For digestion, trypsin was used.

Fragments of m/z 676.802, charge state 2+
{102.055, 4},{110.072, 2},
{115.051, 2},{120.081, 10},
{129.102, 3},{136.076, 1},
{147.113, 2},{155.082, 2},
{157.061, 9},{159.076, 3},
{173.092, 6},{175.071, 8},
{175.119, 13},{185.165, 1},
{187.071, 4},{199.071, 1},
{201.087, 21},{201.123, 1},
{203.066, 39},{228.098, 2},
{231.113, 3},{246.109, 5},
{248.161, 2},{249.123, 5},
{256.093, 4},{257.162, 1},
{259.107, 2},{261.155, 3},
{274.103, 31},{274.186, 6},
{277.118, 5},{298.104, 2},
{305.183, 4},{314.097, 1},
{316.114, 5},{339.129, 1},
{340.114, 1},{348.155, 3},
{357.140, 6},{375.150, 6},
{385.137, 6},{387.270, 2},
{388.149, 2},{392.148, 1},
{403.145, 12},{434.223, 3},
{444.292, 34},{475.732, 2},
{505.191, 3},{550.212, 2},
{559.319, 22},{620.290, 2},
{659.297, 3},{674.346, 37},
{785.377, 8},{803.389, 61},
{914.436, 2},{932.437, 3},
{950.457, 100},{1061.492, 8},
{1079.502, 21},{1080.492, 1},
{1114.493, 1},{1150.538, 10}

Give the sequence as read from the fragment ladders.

At charge 2+, a precursor m/z of 676.802 gives a neutral mass of 1351.589 Da.

y ions read from the C-terminal end; the starting point is water plus a proton (19.018):
y1 175.119: +156.101 = R
y2 274.186: +99.067 = V
y3 387.270: +113.084 = L/I
y4 444.292: +57.022 = G
y5 559.319: +115.027 = D
y6 674.346: +115.027 = D
y7 803.389: +129.043 = E
y8 950.457: +147.068 = F
y9 1079.502: +129.045 = E
y10 1150.538: +71.036 = A
From: last y ion; to: whole peptide (MH+); difference: 202.06 = tentatively A + M, or D + S, order unknown

The b ladder begins at 1.007 (a proton) and is read from the N-terminus:
b2 203.066: +202.059 = tentatively A + M, or D + S, order unknown
b3 274.103: +71.037 = A
b4 403.145: +129.042 = E
b5 550.212: +147.067 = F

Sequence with mass gaps: <gap 202.059>AEFEDDGLVR. I and L are not distinguished.

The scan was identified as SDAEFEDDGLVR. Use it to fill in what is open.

- SD: calculated 202.059, observed 202.059
The whole peptide comes to 1351.589 Da, against 1351.589 measured.

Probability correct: 99%
Peak assignments:
y1: 175.119
y2: 274.186
y3: 387.270
y4: 444.292
y5: 559.319
y6: 674.346
y7: 803.389
y8: 950.457
y8++: 475.732
y9: 1079.502
y10: 1150.538
b2: 203.066
b3: 274.103
b4: 403.145
b5: 550.212
y2-NH3: 257.162
y7-H2O: 785.377
y9-H2O: 1061.492
b3-H2O: 256.093
b4-H2O: 385.137
a2: 175.071
a3: 246.109
a4: 375.150
int. DA-CO: 159.076
int. AE-CO: 173.092
int. DA: 187.071
int. AE: 201.087
int. EF-CO: 249.123
int. EF-H2O: 259.107
int. EF: 277.118
int. DAE-H2O: 298.104
int. DAE: 316.114
int. AEF: 348.155
int. FED: 392.148
E immonium: 102.055
F immonium: 120.081